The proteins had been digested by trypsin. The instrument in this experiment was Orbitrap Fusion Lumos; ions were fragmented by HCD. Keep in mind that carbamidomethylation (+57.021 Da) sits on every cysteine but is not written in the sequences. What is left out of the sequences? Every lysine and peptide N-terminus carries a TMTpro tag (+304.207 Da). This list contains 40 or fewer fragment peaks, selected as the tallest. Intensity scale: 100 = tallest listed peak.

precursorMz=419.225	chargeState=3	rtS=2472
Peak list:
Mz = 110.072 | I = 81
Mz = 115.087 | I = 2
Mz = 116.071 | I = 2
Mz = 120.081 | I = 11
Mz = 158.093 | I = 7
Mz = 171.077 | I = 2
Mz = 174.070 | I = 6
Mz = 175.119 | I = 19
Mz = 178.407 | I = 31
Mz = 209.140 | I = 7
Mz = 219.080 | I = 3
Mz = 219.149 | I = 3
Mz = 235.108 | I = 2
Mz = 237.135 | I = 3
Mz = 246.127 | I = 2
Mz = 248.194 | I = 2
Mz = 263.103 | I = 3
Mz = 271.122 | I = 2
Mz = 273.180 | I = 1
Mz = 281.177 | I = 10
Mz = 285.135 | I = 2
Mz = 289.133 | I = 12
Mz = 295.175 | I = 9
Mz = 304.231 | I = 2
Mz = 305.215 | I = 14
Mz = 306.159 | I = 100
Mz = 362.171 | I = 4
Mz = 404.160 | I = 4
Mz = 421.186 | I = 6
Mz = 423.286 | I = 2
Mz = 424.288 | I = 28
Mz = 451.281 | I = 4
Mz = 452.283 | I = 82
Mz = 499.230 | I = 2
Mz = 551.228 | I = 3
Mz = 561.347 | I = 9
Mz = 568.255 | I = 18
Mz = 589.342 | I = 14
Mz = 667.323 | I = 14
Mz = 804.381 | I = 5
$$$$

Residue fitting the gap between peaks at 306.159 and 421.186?
The gap equals 115.027 and corresponds to aspartate (D), which has a residue mass of 115.027.

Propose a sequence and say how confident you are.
{"FHVFDMR": "99%"}

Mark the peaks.
175.119 is y1+, 306.159 is y2+, 421.186 is y3+, 568.255 is y4+, 667.323 is y5+, 804.381 is y6+, 452.283 is b1+, 589.342 is b2+, 295.175 is b2++, 158.093 is y1-NH3+, 289.133 is y2-NH3+, 404.160 is y3-NH3+, 551.228 is y4-NH3+, 424.288 is a1+, 561.347 is a2+, 209.140 is int HV-CO, 235.108 is int FD-CO, 237.135 is int HV, 263.103 is int FD, 362.171 is int VFD, 499.230 is int HVFD, 110.072 is imm(H), 120.081 is imm(F), 305.215 is whole tag

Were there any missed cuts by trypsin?
None were missed.

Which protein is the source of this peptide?
Dynein axonemal assembly factor 10 (DNAAF10, Q96MX6), residues 236 to 242.